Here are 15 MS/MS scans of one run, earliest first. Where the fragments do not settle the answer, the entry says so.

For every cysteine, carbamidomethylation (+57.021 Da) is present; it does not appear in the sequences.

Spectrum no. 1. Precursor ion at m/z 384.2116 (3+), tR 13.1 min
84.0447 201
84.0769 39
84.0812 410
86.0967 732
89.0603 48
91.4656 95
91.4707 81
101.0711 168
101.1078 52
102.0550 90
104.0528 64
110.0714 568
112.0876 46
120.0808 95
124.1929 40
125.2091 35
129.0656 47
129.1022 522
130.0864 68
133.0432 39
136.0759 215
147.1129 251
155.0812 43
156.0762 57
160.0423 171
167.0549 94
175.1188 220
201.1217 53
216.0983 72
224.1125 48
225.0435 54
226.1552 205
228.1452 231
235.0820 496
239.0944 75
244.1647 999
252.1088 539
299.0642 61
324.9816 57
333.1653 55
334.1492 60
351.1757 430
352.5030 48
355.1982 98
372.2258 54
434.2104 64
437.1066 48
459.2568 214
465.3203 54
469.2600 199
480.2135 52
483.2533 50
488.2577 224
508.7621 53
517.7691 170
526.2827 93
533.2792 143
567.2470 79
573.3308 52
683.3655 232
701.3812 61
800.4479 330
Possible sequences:
  VNHVT(+27.99)LSQPK (70%)
  VNHVTLS(+27.99)QPK (5%)
The peaks do not settle the modification site.
Peak annotations for the first candidate: y2 at 244.1647, imm(L/I) at 86.0967, imm(H) at 110.0714, int NH at 252.1088, y1-H2O at 129.1022, b3 at 351.1757, imm(K-NH3) at 84.0812, y7 at 800.4479, y1 at 147.1129, y6-H2O at 683.3655, y4 at 459.2568, y2-H2O at 226.1552, imm(Q-NH3) at 84.0447, y8^2 at 469.2600, y9-NH3^2 at 517.7691, imm(Q) at 101.0711, y3-NH3 at 355.1982, y9^2 at 526.2827, int SQ at 216.0983, y1-NH3 at 130.0864, y6 at 701.3812, b3-NH3 at 334.1492, b3-H2O at 333.1653, y3 at 372.2258, int LS at 201.1217, imm(K) at 101.1078, int NH-CO at 224.1125

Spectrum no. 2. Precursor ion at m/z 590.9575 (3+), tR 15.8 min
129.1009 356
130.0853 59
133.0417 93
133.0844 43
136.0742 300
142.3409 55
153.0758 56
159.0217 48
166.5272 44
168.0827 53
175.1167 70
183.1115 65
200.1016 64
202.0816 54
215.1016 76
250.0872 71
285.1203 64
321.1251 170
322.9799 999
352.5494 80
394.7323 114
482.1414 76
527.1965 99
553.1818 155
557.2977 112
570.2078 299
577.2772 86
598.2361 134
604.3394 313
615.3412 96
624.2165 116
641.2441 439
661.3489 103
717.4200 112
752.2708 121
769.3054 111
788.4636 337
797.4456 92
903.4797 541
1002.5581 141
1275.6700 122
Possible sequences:
  (+43.01)-HGTCAAQVDALNSQKK (85%)
Precursor mass error: +1.6 ppm; Intensity explained: 56%; Bonds covered: 8 of 15; Taxon: Homo sapiens
Peak annotations: y8 at 903.4797, b6 at 641.2441, y1-H2O at 129.1009, y7 at 788.4636, y5 at 604.3394, b5 at 570.2078, b6^2 at 321.1251, y9 at 1002.5581, b7-NH3 at 752.2708, y7^2 at 394.7323, y6 at 717.4200, y10-NH3^2 at 557.2977, b7 at 769.3054, imm(C(cam)) at 133.0417, int VD at 215.1016, b4^2 at 250.0872, int AQ at 200.1016, y1-NH3 at 130.0853, a1 at 153.0758, int NS at 202.0816

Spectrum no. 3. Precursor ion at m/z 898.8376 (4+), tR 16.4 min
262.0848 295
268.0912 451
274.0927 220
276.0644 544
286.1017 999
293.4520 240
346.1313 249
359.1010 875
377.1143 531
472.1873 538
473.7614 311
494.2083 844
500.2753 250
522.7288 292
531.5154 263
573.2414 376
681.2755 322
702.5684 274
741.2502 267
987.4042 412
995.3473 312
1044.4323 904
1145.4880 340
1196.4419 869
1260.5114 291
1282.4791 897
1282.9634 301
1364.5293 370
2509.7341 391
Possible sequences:
  DCTLTCNYGNGGCQHSCEDTDTGPTCGCHQK via the M+2 peak (70%)
  DCTLTCNYGN(+0.98)GGCQHSCEDTDTGPTCGCHQK via the M+1 peak (20%)
Either deamidation, or the instrument picked a heavier isotope.
Taxon: Homo sapiens
Peak annotations for the first candidate: y9 at 1044.4323, b3-H2O at 359.1010, y21^2 at 1196.4419, y8^2 at 494.2083, b2 at 276.0644, b4-H2O at 472.1873, b3 at 377.1143, y8 at 987.4042, y10^2 at 573.2414, y10 at 1145.4880, y12^2 at 681.2755, int CT at 262.0848, y9^2 at 522.7288, y11 at 1260.5114

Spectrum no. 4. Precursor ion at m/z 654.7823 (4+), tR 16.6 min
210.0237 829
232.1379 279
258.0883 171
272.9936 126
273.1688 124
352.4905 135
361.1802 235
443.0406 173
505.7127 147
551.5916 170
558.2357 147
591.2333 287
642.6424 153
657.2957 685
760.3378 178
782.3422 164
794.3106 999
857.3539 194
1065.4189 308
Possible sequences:
  KDGPCVINGSPCQHGGTCVDDEGR via the M+1 peak (85%)
Intensity explained: 57%; Bonds covered: 7 of 23; Taxon: Homo sapiens
Peak annotations: y14^2 at 794.3106, b6 at 657.2957, y10 at 1065.4189, y5 at 591.2333, y2 at 232.1379, y3 at 361.1802, int PC at 258.0883, b5 at 558.2357

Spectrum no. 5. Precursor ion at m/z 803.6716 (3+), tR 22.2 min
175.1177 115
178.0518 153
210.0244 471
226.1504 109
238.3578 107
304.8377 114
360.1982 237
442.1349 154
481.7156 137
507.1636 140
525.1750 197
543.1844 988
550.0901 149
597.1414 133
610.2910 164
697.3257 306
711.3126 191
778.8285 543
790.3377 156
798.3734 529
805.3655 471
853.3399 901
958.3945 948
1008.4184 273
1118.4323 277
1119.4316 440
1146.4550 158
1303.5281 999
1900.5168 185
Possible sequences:
  (+27.99)-HEM(+15.99)TPVNPGVGQCCTSSYANR (85%)
Precursor mass error: -0.6 ppm; Intensity explained: 65%; Bonds covered: 11 of 20; Taxon: Homo sapiens
Peak annotations: y11 at 1303.5281, b4 at 543.1844, y8 at 958.3945, b7 at 853.3399, y14^2 at 778.8285, y7 at 798.3734, y6 at 697.3257, y9 at 1118.4323, y3 at 360.1982, b4-H2O at 525.1750, y5 at 610.2910, b3 at 442.1349, y1 at 175.1177

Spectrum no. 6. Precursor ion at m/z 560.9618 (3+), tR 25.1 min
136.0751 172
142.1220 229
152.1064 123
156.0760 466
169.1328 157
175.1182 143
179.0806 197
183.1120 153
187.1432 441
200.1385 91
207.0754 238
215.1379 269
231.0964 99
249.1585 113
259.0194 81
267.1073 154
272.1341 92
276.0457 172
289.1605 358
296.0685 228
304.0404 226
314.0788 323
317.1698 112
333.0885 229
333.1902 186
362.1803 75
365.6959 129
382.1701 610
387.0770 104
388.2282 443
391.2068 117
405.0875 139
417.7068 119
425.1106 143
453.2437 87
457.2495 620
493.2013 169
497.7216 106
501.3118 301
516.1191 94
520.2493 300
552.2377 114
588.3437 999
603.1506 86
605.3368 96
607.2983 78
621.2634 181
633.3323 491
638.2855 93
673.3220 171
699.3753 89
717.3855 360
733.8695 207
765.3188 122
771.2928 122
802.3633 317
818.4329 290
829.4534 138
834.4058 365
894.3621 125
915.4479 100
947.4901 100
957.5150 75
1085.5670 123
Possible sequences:
  LTPGVHELPVQQPEH (99%)
Precursor mass error: +0.3 ppm; Intensity explained: 33%; Bonds covered: 8 of 14; Taxon: Homo sapiens
Peak annotations: y3 at 382.1701, int PGVHEL at 633.3323, y1 at 156.0760, a2 at 187.1432, y7 at 834.4058, int PGVHE at 520.2493, b2 at 215.1379, y13^2 at 733.8695, y5-NH3 at 621.2634, y4-NH3 at 493.2013, y2-H2O at 267.1073, b8-H2O at 829.4534, y7^2 at 417.7068, int PGVH at 391.2068, y8 at 947.4901, b6 at 605.3368, y5 at 638.2855, int PVQQ at 453.2437, y10^2 at 607.2983

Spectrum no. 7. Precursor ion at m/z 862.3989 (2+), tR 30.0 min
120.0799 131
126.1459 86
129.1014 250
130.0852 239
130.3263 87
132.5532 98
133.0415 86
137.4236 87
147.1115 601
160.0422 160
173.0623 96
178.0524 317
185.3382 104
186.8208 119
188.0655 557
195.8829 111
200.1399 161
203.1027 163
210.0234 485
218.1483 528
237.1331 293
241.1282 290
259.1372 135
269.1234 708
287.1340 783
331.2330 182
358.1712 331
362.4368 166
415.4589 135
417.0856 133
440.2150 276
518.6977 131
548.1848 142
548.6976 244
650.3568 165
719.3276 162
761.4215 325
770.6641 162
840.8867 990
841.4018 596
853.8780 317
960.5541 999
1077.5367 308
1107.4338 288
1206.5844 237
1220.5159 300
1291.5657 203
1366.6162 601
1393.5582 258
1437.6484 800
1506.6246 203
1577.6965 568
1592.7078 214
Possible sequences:
  (+43.01)-GSVACECRPGFELAK (80%)
Peak annotations: y12 at 1437.6484, b3 at 287.1340, b3-H2O at 269.1234, y11 at 1366.6162, y1 at 147.1115, b14 at 1577.6965, b2 at 188.0655, y2 at 218.1483, b4 at 358.1712, y7 at 761.4215, p-NH3^2 at 853.8780, y9 at 1077.5367, b12 at 1393.5582, y1-H2O at 129.1014, y1-NH3 at 130.0852, y10 at 1206.5844, b13 at 1506.6246, y3 at 331.2330, y12^2 at 719.3276, y2-H2O at 200.1399, a3 at 259.1372, imm(F) at 120.0799, imm(C(cam)) at 133.0415

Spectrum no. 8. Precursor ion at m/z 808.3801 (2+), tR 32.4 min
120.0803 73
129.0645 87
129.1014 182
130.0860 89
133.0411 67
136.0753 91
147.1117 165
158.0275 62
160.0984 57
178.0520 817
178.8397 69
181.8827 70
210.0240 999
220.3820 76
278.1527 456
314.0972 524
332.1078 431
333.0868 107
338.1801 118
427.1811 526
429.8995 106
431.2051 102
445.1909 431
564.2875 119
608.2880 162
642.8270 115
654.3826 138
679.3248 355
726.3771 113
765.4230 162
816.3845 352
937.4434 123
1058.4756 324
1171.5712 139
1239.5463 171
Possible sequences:
  (+27.99)-ESSLLNQHACAVMK (85%)
Precursor mass error: -2.3 ppm; Intensity explained: 58%; Bonds covered: 9 of 13; Taxon: Homo sapiens
Peak annotations: b4-H2O at 427.1811, b3-H2O at 314.0972, y2 at 278.1527, b3 at 332.1078, b4 at 445.1909, y6 at 679.3248, y7 at 816.3845, y9 at 1058.4756, y1-H2O at 129.1014, b11 at 1239.5463, y1 at 147.1117, y5 at 608.2880, y10 at 1171.5712, b8 at 937.4434, y11^2 at 642.8270, y1-NH3 at 130.0860, imm(C(cam)) at 133.0411

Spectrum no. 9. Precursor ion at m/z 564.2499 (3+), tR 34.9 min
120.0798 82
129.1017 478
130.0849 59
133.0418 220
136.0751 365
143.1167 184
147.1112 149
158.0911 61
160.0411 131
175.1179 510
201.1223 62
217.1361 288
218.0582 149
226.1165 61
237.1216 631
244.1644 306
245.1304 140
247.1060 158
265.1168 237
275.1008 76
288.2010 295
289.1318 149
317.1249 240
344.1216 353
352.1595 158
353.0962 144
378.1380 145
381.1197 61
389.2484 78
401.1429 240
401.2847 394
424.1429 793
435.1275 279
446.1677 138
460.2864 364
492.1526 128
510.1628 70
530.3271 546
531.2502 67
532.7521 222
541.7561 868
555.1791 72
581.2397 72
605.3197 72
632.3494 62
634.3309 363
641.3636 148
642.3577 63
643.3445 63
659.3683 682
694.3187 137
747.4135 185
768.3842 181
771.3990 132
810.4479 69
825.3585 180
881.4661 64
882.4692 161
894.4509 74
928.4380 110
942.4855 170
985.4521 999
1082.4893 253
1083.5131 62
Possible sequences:
  EYCGVPGD(-18.01)GDEELLR (50%)
  EYCGVPGDGD(-18.01)EELLR (35%)
The peaks do not settle the modification site.
Taxon: Homo sapiens
Peak annotations for the first candidate: y9 at 985.4521, y10^2 at 541.7561, int PGD(-18.01)GD at 424.1429, y5 at 659.3683, y4 at 530.3271, y1 at 175.1179, y3 at 401.2847, imm(Y) at 136.0751, y2 at 288.2010, b3-H2O at 435.1275, int CGV at 317.1249, a2 at 265.1168, y10-H2O^2 at 532.7521, imm(C(cam)) at 133.0418, int CG at 218.0582, y5-H2O at 641.3636, b4-H2O at 492.1526, y8 at 928.4380, b2-H2O at 275.1008, b4 at 510.1628, y1-NH3 at 158.0911, int YCG at 381.1197

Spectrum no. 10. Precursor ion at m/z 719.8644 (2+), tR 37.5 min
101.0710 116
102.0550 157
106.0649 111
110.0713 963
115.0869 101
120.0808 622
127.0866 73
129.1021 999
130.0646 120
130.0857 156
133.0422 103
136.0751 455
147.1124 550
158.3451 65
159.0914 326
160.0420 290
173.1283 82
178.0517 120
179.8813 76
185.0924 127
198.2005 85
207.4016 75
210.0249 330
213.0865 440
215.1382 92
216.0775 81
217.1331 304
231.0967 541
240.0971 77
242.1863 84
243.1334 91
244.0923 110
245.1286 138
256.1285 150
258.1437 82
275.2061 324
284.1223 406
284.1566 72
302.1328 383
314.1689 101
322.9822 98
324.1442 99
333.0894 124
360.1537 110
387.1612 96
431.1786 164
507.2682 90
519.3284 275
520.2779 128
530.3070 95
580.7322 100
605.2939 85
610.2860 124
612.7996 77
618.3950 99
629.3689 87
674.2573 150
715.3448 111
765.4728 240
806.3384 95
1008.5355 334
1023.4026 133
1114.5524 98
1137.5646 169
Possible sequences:
  (+27.99)-TTAENEFVMLKK (85%)
Precursor mass error: -2.2 ppm; Intensity explained: 46%; Bonds covered: 8 of 11; Taxon: Homo sapiens
Peak annotations: y1-H2O at 129.1021, imm(F) at 120.0808, y1 at 147.1124, b2 at 231.0967, b2-H2O at 213.0865, b3-H2O at 284.1223, b3 at 302.1328, y8 at 1008.5355, y2 at 275.2061, y4 at 519.3284, y6 at 765.4728, b4 at 431.1786, a1 at 102.0550, y1-NH3 at 130.0857, b6 at 674.2573, y5 at 618.3950

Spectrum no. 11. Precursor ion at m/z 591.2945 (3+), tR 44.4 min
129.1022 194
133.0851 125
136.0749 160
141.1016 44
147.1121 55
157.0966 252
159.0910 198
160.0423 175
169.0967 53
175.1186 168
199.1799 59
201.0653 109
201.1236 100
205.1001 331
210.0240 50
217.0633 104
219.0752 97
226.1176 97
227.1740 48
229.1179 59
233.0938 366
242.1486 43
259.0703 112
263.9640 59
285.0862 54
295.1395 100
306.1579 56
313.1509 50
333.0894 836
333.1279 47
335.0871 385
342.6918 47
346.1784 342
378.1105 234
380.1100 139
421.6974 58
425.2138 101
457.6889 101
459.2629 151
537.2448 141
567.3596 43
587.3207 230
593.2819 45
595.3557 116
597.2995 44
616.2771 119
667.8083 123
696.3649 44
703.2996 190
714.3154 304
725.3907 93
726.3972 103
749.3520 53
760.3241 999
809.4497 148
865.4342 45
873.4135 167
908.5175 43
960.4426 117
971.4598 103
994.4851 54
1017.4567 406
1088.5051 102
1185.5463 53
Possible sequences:
  TMLLQPAGSLGS(+27.99)YSYR (55%)
  TMLLQPAGSLGSYS(+27.99)YR (25%)
The peaks do not settle the modification site.
Peak annotations for the first candidate: y6 at 760.3241, y9 at 1017.4567, b2 at 233.0938, b3 at 346.1784, a2 at 205.1001, b5 at 587.3207, y5 at 703.2996, y1 at 175.1186, y7 at 873.4135, imm(Y) at 136.0749, b4 at 459.2629, y8 at 960.4426, y10 at 1088.5051, y3 at 425.2138, int SL at 201.1236, int QP at 226.1176, int LL-CO at 199.1799, y11 at 1185.5463, int PA at 169.0967, int PAGS at 313.1509, int LL at 227.1740, y11^2 at 593.2819, int PA-CO at 141.1016, int LQ at 242.1486

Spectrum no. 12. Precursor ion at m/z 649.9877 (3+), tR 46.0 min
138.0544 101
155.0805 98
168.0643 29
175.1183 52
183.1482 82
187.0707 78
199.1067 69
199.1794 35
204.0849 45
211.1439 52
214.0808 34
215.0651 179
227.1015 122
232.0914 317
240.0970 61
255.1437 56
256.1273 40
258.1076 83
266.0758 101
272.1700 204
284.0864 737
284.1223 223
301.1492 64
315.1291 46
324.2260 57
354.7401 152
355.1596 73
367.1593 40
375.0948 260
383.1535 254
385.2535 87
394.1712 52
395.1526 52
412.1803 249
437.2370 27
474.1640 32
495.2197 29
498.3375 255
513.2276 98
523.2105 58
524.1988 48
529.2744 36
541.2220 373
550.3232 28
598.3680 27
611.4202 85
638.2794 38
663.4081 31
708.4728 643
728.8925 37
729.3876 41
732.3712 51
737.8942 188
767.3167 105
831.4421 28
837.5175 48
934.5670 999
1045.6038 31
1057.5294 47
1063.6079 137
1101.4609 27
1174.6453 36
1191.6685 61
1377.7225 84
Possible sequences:
  (+27.99)-GECVPGEQEPEPILIPR (80%)
Peak annotations: y8 at 934.5670, y6 at 708.4728, int PGEQE at 541.2220, b3 at 375.0948, y4 at 498.3375, int PGEQ at 412.1803, int PGE at 284.1223, y2 at 272.1700, y13^2 at 737.8942, b2 at 215.0651, y6^2 at 354.7401, y9 at 1063.6079, int EP at 227.1015, int PG at 155.0805, y3 at 385.2535, y5 at 611.4202, y12 at 1377.7225, int EQ at 258.1076, int PI-CO at 183.1482, a2 at 187.0707, int QEP at 355.1596, int EP-CO at 199.1067, int EQ-H2O at 240.0970, y10 at 1191.6685, int PIL at 324.2260, y2-NH3 at 255.1437, int PI at 211.1439, y1 at 175.1183, y7 at 837.5175, int GEQ at 315.1291, y13-NH3^2 at 729.3876, y13-H2O^2 at 728.8925, y10-NH3 at 1174.6453, b4 at 474.1640, int PEPILI at 663.4081, y9-H2O at 1045.6038, int PEPIL at 550.3232, int PEPI at 437.2370

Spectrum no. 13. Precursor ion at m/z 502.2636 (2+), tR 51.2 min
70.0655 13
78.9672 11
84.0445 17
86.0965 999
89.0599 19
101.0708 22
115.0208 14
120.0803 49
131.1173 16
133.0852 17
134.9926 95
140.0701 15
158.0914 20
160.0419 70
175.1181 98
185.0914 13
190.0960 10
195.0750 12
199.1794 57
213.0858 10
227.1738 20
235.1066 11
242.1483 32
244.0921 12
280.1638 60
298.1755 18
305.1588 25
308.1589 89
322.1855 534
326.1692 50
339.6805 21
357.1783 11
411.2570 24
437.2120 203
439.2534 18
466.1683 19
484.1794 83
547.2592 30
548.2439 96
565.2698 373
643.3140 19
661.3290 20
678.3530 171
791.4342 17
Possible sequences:
  ET(-18.01)LLQDFR (55%)
  E(-18.01)TLLQDFR (35%)
The peaks do not settle the modification site.
Taxon: Homo sapiens
Peak annotations for the first candidate: imm(L/I) at 86.0965, y2 at 322.1855, y4 at 565.2698, y3 at 437.2120, y5 at 678.3530, y1 at 175.1181, y4-NH3 at 548.2439, b3-H2O at 308.1589, int LL-CO at 199.1794, b3 at 326.1692, imm(F) at 120.0803, int LQ at 242.1483, y4-H2O at 547.2592, y2-NH3 at 305.1588, a4 at 411.2570, imm(Q) at 101.0708, y5^2 at 339.6805, y5-NH3 at 661.3290, y1-NH3 at 158.0914, int LL at 227.1738, b4 at 439.2534, a3 at 298.1755, imm(E-H2O) at 84.0445, y6 at 791.4342, a2 at 185.0914, int QD at 244.0921, b2-H2O at 195.0750, b2 at 213.0858

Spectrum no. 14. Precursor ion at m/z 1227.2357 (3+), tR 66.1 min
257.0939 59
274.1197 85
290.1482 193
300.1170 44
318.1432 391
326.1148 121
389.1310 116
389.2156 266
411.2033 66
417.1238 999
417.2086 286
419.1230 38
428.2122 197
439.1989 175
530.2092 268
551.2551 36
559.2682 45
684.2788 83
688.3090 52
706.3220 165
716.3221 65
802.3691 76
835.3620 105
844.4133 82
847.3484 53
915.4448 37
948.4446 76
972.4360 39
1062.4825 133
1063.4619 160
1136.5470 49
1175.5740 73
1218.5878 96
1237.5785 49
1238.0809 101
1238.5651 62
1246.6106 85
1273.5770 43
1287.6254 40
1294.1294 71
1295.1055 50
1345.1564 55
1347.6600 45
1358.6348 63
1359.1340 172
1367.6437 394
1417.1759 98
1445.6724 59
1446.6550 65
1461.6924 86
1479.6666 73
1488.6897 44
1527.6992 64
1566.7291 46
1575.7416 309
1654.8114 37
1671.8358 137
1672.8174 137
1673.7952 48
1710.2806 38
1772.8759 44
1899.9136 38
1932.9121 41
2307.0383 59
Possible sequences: unassigned

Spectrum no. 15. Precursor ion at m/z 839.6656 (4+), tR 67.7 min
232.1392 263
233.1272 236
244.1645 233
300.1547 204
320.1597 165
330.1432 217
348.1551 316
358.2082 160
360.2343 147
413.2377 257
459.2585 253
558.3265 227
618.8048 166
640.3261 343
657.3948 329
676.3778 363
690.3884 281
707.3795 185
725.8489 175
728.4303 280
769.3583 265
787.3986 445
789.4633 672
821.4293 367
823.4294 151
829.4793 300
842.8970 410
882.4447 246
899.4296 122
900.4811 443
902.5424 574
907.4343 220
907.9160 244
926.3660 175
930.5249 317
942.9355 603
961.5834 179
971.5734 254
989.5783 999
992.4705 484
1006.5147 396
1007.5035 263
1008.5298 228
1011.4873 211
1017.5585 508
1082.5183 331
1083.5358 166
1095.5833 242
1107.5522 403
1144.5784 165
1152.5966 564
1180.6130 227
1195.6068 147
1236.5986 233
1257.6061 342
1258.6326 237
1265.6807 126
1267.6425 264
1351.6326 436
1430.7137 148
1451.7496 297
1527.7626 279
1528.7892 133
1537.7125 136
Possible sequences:
  KDPEGLFLQDNIVAEFSVDETGQMSATAKGR via the M+2 peak (99%)
Intensity explained: 43%; Bonds covered: 18 of 30; Taxon: Homo sapiens
Peak annotations: y18^2 at 942.9355, y19^2 at 992.4705, b7 at 787.3986, b8 at 900.4811, y13 at 1351.6326, y16^2 at 842.8970, y11 at 1107.5522, y10 at 1006.5147, y8 at 821.4293, b6 at 640.3261, b11 at 1257.6061, int AEF at 348.1551, b13-H2O at 1451.7496, y7 at 690.3884, y15^2 at 769.3583, y2 at 232.1392, int IVAE at 413.2377, y12 at 1236.5986, y17^2 at 907.4343, int AEF-H2O at 330.1432, int EGL at 300.1547, y14^2 at 725.8489, y12^2 at 618.8048, int TAKG at 358.2082, y3 at 360.2343, y15 at 1537.7125

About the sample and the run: The sample was prepared from Homo sapiens. Recorded for this sample: material: urine; time: within 72 hours of birth; extract: MStern Blotting tryptic digest. Enzymatic digestion was performed using trypsin. Run on Q Exactive, fragmented with HCD.